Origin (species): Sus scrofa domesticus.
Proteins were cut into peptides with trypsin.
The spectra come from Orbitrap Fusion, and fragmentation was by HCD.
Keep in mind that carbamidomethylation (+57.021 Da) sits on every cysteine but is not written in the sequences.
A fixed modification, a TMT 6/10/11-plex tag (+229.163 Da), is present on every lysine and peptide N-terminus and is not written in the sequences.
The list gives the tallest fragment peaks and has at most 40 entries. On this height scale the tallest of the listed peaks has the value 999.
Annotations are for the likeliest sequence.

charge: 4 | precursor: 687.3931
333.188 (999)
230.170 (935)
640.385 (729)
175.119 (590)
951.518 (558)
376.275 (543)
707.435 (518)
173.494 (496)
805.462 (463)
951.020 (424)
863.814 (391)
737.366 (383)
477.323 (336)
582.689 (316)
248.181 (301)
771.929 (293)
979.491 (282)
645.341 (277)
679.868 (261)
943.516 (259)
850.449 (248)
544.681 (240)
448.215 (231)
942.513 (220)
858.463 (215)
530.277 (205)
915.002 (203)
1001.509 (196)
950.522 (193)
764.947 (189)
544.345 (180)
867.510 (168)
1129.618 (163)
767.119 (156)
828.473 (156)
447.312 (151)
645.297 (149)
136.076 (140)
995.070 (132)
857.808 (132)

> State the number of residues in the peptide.
Its length is 19 residues.

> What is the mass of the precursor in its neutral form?
The calculation (m/z − 1.00728) × 4 returns 2745.543 Da.

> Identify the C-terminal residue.
Arginine, written R.

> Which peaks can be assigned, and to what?
175.119 is y1; 230.170 is tag ion; 333.188 is y3; 448.215 is y4; 544.345 is y10^3; 544.681 is y10^3 13C; 582.689 is y11^3; 645.341 is b4; 767.119 is b15^3; 858.463 is b12^2; 915.002 is b13^2; 995.070 is y14^2; 1001.509 is b8

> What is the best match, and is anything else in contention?
GTQEIAGDDKIELIKDGTR [0.99]

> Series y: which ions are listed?
y1, y3, y4, y10, y11 and y14.

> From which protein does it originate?
Titin (A0A480SN35), residues 6650 to 6668 (other genes whose proteins hold it: 18).